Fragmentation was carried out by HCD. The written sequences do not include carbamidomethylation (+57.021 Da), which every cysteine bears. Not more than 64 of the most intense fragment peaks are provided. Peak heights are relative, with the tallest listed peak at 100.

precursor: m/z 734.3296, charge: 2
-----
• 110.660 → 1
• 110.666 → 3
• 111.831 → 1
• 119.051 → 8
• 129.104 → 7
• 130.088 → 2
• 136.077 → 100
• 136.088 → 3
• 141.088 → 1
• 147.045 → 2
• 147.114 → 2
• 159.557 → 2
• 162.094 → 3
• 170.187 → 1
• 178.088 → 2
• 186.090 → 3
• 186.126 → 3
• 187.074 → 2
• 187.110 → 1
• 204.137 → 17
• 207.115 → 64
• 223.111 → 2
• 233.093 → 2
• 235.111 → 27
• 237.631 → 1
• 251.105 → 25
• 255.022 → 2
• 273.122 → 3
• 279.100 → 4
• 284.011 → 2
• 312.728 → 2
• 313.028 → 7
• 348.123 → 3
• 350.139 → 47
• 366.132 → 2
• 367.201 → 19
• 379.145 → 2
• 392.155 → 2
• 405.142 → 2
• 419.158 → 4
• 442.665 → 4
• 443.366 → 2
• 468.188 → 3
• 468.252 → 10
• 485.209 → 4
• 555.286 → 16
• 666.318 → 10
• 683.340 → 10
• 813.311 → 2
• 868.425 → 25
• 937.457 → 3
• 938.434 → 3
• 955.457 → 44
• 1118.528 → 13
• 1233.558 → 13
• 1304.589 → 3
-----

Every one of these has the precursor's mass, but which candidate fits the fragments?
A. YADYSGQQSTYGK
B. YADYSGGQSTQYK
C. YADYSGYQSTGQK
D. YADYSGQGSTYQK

YADYSGQQSTYGK, option A.

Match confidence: 0.99
Assignments: 147.11 = y1 | 204.14 = y2 | 367.20 = y3 | 468.25 = y4 | 555.29 = y5 | 683.34 = y6 | 868.43 = y8 | 955.46 = y9 | 1118.53 = y10 | 1233.56 = y11 | 1304.59 = y12 | 235.11 = b2 | 350.14 = b3 | 129.10 = y1-H2O | 130.09 = y1-NH3 | 186.13 = y2-H2O | 187.11 = y2-NH3 | 666.32 = y6-NH3 | 937.46 = y9-H2O | 938.43 = y9-NH3 | 207.12 = a2 | 186.09 = GQ internal | 187.07 = AD internal | 223.11 = YS-CO internal | 233.09 = YS-H2O internal | 251.11 = YS internal | 273.12 = SGQ internal | 279.10 = DY internal | 348.12 = DYS-H2O internal | 366.13 = DYS internal | 136.08 = Imm-Y